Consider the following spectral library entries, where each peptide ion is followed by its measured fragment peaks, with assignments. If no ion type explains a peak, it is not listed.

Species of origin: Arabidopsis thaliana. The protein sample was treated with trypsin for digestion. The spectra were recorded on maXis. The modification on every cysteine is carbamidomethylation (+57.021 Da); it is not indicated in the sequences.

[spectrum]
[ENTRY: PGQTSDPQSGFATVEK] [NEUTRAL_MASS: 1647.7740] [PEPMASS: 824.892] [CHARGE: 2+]
peak_mz      Relative     annotation
--------------------------------------
283.139      13           b3
375.220      11           y3
384.190      8            b4
476.267      13           y4
547.311      13           y5
586.247      68           b6
811.363      8            b8
948.467      7            y9-H2O
1045.522     12           y10-H2O
1063.538     100          y10
1178.567     15           y11
1265.594     13           y12
1366.645     20           y13
Certainty: high